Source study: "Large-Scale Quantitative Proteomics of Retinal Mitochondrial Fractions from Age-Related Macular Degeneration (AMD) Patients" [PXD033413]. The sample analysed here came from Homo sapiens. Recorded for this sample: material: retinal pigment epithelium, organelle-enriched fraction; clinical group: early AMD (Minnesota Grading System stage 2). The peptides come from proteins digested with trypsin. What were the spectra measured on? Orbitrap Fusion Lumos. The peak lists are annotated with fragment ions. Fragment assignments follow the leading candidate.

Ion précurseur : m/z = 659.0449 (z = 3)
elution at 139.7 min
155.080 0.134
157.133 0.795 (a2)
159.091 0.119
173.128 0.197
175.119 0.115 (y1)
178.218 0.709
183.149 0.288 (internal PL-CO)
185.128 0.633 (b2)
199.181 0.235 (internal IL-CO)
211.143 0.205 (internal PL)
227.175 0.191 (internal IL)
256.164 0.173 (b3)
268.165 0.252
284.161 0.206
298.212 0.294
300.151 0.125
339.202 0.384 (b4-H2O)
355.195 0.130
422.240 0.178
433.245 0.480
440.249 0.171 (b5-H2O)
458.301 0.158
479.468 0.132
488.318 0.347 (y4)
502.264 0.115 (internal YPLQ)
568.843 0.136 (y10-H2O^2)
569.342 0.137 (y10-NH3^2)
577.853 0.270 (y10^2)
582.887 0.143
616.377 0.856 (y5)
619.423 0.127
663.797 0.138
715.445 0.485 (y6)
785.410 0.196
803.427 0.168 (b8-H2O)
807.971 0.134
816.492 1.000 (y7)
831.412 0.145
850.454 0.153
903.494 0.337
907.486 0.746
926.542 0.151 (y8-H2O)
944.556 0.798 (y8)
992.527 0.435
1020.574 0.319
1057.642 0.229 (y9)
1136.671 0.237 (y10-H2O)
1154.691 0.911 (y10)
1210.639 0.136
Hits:
1. AIATTVTYPLQTVQSILR 99%
Precursor error: -1.1 ppm | Explained intensity: 60% | Bonds covered: 10 of 17 | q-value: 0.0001 | Protein: Peroxisomal membrane protein PMP34 (SLC25A17, O43808) | Position in protein: 214-231 | Precursor neutral mass: 1974.113 Da